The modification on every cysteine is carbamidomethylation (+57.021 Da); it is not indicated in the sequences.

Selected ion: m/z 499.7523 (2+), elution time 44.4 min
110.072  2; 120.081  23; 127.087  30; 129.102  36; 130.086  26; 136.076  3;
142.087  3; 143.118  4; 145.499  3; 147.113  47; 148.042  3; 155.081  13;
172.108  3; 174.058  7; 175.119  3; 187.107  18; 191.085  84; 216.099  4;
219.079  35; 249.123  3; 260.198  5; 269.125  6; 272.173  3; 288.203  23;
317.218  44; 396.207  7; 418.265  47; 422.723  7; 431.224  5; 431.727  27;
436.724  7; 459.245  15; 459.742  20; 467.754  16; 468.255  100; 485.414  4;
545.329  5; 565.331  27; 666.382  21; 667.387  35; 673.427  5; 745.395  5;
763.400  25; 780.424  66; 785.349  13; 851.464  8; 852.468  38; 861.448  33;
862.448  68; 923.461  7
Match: M[Oxidation]ANTFTGLK (prob. 0.99)
Modifications: oxidation on M1
Elemental formula: C43H71N11O14S
Calculated mass: 997.4903 Da
Error: -0.2 ppm
Matched intensity: 51%
Cleavages seen: 8 of 8
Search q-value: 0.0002
Source protein: AT05261p (CG31652, Q58CJ1)
Protein's organism: Drosophila melanogaster
Observed mass: 997.490 Da
Order not shown by the fragments: none
Matched peaks:
y1	147.113
y2	260.198
y3	317.218
y4	418.265
y5	565.331
y6	666.382
y7	780.424
y8	851.464
b2	219.079
y1-H2O	129.102
y1-NH3	130.086
y7-NH3	763.400
b2-CH4SO	155.081
b3-CH4SO	269.125
a2	191.085
prec-CH4SO 2+	467.754
internal-NT	216.099
internal-TF	249.123
F immonium	120.081

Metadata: Sample source (organism): Drosophila melanogaster. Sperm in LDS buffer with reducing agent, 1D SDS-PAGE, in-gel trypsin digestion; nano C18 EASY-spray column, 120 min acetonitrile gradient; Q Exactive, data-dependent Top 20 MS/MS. Sample conditions: strain: w1118; material: sperm from seminal vesicles; time: 7 days old; medium: cornmeal medium. Proteolysis: trypsin. Recorded on Q Exactive.